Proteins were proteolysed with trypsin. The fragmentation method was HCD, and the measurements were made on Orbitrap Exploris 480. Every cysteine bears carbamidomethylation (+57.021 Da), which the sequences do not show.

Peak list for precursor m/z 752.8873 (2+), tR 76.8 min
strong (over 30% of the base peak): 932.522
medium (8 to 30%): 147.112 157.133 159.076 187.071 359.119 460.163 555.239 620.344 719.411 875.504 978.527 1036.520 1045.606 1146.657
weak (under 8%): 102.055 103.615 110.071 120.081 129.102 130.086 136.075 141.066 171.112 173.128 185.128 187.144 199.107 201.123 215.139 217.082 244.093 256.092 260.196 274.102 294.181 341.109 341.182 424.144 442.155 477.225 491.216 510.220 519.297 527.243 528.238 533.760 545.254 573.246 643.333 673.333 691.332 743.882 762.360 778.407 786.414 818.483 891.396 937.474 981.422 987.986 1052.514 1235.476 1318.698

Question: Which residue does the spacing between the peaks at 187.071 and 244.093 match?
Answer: Taking the difference yields 57.022, in agreement with glycine (G), residue mass 57.021.

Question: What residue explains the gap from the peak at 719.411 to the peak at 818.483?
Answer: The separation is 99.072, consistent with valine (V) at residue mass 99.068.

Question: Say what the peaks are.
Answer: y1 +K (147.112), y2 +I (260.196), y4 +CV (519.297), y5 +T (620.344), y6 +V (719.411), y7 +V (818.483), y8 +G (875.504), y9 +G (932.522), y10 +I (1045.606), y11 +T (1146.657), y13 +GD (1318.698), b2 +GE (187.071), b3 +G (244.093), b4 +D (359.119), b5 +T (460.163), b6 +I (573.246), y1-18 (129.102), y1-17 (130.086), b4-18 (341.109), b5-18 (442.155), b6-18 (555.239), a2 (159.076), a6 (545.254), parent-18^2 (743.882), internal-IG (171.112), internal-VT-28 (173.128), internal-TI-28 (187.144), internal-VT (201.123), internal-TI (215.139), internal-DT (217.082), internal-GDT-18 (256.092), internal-GDT (274.102), imm. E (102.055)

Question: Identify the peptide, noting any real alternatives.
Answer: GEGDTIGGVVTCVIK (prob. 0.99)

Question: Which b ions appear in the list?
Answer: b2, b3, b4, b5 and b6.